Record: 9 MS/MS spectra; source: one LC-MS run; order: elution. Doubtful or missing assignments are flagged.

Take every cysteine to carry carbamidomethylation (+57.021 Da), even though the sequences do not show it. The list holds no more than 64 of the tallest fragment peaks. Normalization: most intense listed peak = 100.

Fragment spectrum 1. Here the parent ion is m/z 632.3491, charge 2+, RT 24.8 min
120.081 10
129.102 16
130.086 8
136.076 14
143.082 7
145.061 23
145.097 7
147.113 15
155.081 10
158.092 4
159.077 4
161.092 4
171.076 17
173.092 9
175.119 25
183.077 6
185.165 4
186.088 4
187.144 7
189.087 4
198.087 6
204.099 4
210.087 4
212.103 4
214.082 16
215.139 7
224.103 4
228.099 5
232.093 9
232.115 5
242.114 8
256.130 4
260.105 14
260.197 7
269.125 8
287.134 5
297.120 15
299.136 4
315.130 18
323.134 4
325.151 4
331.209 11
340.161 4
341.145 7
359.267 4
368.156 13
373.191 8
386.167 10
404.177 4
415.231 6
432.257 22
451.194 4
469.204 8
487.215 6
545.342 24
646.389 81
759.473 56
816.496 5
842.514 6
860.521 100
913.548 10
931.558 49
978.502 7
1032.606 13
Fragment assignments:
mz,ion
145.061,b2
145.097,internal TA-CO
155.081,internal TA-H2O
158.092,y1-NH3
159.077,internal TG
161.092,internal ST-CO
171.076,internal ST-H2O
173.092,internal TA
175.119,y1
187.144,internal TL-CO
189.087,internal ST
204.099,a3
214.082,b3-H2O
215.139,internal TL
232.093,b3
315.130,b4-H2O
331.209,y3
386.167,b5-H2O
404.177,b5
415.231,y4-NH3
432.257,y4
487.215,b6-H2O
545.342,y5
646.389,y6
759.473,y7
842.514,y8-H2O
860.521,y8
913.548,y9-H2O
931.558,y9
1032.606,y10
Assignment: SGSTATLTITGVR 0.99
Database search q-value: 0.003 | Measured neutral mass: 1262.684 Da | Residues whose order the peaks leave open: S1-G2, G11-V12

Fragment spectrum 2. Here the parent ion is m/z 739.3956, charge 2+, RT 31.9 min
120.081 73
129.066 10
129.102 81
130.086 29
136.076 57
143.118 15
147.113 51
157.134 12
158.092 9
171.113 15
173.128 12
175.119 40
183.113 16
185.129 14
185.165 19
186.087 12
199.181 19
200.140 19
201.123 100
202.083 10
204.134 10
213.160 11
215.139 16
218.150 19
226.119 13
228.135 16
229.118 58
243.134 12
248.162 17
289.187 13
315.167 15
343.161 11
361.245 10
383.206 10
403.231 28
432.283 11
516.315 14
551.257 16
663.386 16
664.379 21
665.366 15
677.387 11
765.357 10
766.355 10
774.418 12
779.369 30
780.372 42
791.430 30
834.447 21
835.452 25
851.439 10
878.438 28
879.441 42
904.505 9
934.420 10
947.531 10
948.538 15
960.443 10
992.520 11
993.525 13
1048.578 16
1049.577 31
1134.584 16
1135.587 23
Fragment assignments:
mz,ion
129.102,y1-H2O
130.086,y1-NH3
147.113,y1
201.123,a2
229.118,b2
248.162,y2
315.167,internal INS
343.161,internal IDN
361.245,y3
432.283,y4
677.387,y7
791.430,y8
904.505,y9
Assignment: DLIDNINSSAAITK picked at isotope +3 0.98
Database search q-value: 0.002 | Measured neutral mass: 1476.777 Da (M+3 peak) | Residues whose order the peaks leave open: D1-L2, I3-N5, S8-A10

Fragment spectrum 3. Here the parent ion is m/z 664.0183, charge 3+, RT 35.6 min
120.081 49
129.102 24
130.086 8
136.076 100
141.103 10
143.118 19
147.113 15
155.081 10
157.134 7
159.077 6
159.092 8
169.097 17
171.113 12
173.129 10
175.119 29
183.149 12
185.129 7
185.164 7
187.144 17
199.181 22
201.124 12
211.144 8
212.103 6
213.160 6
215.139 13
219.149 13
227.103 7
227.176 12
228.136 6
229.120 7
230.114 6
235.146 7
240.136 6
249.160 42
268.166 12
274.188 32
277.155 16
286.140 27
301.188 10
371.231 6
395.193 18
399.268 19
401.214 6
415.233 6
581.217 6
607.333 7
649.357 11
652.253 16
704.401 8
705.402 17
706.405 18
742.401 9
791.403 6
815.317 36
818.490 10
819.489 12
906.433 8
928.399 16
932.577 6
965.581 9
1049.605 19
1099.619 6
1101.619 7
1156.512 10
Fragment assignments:
mz,ion
136.076,immonium Y
159.092,immonium W
175.119,y1
401.214,y3
742.401,b6
791.403,y6
906.433,y7
Assignment: RWQLGTIQVDYNLPER picked at isotope +2 0.60 or something else 0.40
Measured neutral mass: 1989.033 Da (M+2 peak)

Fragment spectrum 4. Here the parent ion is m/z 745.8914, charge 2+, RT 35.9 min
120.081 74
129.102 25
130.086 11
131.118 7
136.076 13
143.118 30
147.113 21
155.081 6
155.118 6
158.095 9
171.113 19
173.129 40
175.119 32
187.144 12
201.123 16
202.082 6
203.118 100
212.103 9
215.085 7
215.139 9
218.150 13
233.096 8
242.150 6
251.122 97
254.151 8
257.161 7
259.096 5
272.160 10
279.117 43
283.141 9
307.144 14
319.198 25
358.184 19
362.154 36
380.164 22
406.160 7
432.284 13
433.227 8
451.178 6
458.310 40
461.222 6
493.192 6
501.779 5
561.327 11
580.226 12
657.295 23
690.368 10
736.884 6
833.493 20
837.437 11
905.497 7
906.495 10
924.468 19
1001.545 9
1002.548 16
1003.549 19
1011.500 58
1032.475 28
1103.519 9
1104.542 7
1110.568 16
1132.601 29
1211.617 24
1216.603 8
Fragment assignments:
mz,ion
120.081,immonium F
158.095,y1-NH3
175.119,y1
202.082,b2
257.161,y2-NH3
358.184,b3
458.310,y4
657.295,b6
736.884,parent-NH3^2+
833.493,y7
1032.475,b9
1103.519,b10
1132.601,y10
1216.603,b11
Assignment: SNRPSDFIDALVR picked at isotope +1 0.99
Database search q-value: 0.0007 | Measured neutral mass: 1489.768 Da (M+1 peak) | Residues whose order the peaks leave open: S1-N2, P4-D6, F7-D9

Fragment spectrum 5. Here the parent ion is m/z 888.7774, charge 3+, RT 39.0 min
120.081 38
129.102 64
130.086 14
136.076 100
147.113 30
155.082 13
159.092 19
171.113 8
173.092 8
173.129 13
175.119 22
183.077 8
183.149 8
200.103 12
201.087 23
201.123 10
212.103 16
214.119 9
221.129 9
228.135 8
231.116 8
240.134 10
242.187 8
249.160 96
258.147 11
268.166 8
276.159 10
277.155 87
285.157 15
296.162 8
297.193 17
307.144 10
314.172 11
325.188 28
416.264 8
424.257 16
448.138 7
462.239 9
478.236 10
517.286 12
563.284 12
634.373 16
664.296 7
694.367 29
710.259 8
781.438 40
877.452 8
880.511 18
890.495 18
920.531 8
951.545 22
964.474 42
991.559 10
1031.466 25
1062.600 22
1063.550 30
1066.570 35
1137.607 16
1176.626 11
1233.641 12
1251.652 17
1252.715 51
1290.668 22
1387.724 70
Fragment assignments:
mz,ion
129.102,y1-H2O
130.086,y1-NH3
147.113,y1
173.092,a2
183.077,b2-H2O
201.087,b2
258.147,y2-H2O
276.159,y2
296.162,b3-H2O
314.172,b3
478.236,y4
664.296,y6
1176.626,y11
Assignment: EAIAQVASVSSADEETGKLIADAMEK picked at isotope +1 0.90
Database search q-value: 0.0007 | Measured neutral mass: 2663.310 Da (M+1 peak) | Residues whose order the peaks leave open: E1-A2, A4-E15, T16-I20, A21-D22, A23-M24

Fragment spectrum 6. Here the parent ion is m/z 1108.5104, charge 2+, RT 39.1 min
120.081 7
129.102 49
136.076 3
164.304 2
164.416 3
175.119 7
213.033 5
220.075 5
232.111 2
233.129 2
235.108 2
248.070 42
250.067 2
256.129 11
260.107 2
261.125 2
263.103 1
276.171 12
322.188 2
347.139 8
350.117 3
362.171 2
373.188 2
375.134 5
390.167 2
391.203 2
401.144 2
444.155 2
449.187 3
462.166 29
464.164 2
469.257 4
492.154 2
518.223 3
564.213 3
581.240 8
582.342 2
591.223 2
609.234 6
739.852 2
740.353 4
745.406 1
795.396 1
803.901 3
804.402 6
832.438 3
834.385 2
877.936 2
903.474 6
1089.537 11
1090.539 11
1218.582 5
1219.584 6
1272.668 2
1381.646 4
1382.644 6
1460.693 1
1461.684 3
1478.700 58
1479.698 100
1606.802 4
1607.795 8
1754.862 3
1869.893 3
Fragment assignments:
mz,ion
120.081,immonium F
136.076,immonium Y
175.119,y1
220.075,a2
232.111,internal CV-CO
233.129,internal PY-CO
235.108,internal DF-CO
248.070,b2
260.107,internal CV
261.125,internal PY
263.103,internal DF
276.171,internal FK
322.188,y2
347.139,b3
362.171,internal VDF
375.134,internal CVD
390.167,internal PYE
444.155,b4-H2O
462.166,b4
469.257,y3
581.240,a5
582.342,y4
591.223,b5-H2O
609.234,b5
739.852,y12^2+
740.353,y12^2+ M+1
745.406,y5
803.901,y13^2+
804.402,y13^2+ M+1
832.438,y6
834.385,b7
903.474,y7
1089.537,y9
1090.539,y9 M+1
1218.582,y10
1219.584,y10 M+1
1381.646,y11
1382.644,y11 M+1
1460.693,y12-H2O
1461.684,y12-NH3
1478.700,y12
1479.698,y12 M+1
1606.802,y13
1607.795,y13 M+1
Assignment: SCVDFKPYEGEASYIFFR picked at isotope +1 0.99
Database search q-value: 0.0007 | From protein: Meprin A subunit (MEP1A, A0A8V0XT72) | Measured neutral mass: 2215.006 Da (M+1 peak) | Residues whose order the peaks leave open: S1-C2, G10-E11

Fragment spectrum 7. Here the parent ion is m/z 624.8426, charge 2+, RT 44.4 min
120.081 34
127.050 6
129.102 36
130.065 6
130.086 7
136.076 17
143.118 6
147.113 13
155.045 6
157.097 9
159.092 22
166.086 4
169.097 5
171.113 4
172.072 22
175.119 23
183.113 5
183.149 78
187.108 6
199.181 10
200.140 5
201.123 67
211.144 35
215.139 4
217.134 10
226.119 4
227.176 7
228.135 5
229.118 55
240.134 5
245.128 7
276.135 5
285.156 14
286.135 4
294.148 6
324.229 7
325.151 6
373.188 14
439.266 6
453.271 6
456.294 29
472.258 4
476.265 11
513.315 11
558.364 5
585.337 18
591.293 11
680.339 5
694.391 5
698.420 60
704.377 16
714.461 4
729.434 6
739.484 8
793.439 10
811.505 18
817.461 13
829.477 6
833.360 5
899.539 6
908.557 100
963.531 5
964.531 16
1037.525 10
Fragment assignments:
mz,ion
129.102,y1-H2O
130.086,y1-NH3
147.113,y1
155.045,b2-NH3
159.092,immonium W
172.072,b2
276.135,y2-H2O
285.156,b3
294.148,y2
325.151,b4-NH3
680.339,y5
729.434,y6-CH4SO
899.539,y8-CH4SO
963.531,y8
964.531,y8 M+1
Assignment: GNIGILSWLM(+15.99)K picked at isotope +1 0.80 or something else 0.20
Measured neutral mass: 1247.671 Da (M+1 peak)

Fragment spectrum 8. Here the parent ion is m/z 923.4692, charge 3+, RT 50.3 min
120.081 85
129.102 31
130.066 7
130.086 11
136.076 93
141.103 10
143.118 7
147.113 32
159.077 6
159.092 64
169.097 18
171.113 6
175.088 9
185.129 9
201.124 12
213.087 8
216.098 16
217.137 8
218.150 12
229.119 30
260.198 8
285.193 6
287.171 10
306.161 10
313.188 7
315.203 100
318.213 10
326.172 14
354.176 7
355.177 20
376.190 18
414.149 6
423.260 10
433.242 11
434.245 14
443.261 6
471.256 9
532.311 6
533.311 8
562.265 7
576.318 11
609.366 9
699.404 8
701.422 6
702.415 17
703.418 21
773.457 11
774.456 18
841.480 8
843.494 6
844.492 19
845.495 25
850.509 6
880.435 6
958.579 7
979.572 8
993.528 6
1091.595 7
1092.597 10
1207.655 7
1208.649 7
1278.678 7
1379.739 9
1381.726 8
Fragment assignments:
mz,ion
129.102,y1-H2O
130.086,y1-NH3
136.076,immonium Y
147.113,y1
159.077,b2
201.124,y2-NH3
216.098,b3
218.150,y2
313.188,internal IAAG
315.203,y3
699.404,y7
841.480,y9
Assignment: SAGAGVGYNALIGKYEDM(+15.99)IAAGIVDPAK picked at isotope +1 0.80 or SAGAGVGYN(+0.98)ALIGKYEDM(+15.99)IAAGIVDPAK 0.10
The 1 Da shift has two readings: isotope or deamidation.
Measured neutral mass: 2767.386 Da (M+1 peak)

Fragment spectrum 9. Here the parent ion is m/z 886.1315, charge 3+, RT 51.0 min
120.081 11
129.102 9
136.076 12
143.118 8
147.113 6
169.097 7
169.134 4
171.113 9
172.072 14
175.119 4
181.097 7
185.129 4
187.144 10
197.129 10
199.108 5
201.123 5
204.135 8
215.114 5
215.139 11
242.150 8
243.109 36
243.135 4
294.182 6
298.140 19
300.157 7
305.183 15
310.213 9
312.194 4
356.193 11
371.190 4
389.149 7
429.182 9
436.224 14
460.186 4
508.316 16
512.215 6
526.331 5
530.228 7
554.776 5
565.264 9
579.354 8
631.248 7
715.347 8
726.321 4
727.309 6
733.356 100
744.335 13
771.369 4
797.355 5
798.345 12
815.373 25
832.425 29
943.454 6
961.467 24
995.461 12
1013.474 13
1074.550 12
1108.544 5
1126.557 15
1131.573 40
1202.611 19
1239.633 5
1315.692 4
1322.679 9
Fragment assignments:
mz,ion
129.102,y1-H2O
143.118,internal GL-CO
147.113,y1
169.097,internal AP
169.134,internal VP-CO
171.113,internal GL
172.072,b2
181.097,internal PT-H2O
185.129,internal AL
187.144,internal TL-CO
197.129,internal VP
199.108,internal PT
204.135,y2
215.114,a3
215.139,internal TL
242.150,internal GAL
243.109,b3
243.135,internal LE
294.182,internal PTL-H2O
298.140,internal PAE
300.157,internal DIA
305.183,y3
312.194,internal PTL
356.193,b4
371.190,internal AGLE
389.149,internal LCD
429.182,internal PAEM
436.224,y4
460.186,internal ALCD
530.228,internal PAEMT
565.264,y5
631.248,b6
715.347,y7-H2O
726.321,b7-H2O
727.309,b7-NH3
733.356,y7
744.335,b7
797.355,b8-H2O
798.345,b8-NH3
815.373,b8
832.425,y8
943.454,y9-H2O
961.467,y9
995.461,b10-H2O
1013.474,b10
1074.550,y10
1108.544,b11-H2O
1126.557,b11
1131.573,y11
1202.611,y12
1239.633,b12
1315.692,y13
1322.679,b13-H2O
Assignment: NGALCDIAPTLLTLAGLEVPAEMTGK picked at isotope +1 0.99
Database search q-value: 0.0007 | Measured neutral mass: 2655.373 Da (M+1 peak) | Residues whose order the peaks leave open: N1-G2, C5-D6, P9-T10, P20-A21

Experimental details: Proteins were cut into peptides with trypsin. MS/MS on Q Exactive HF, fragmentation by HCD.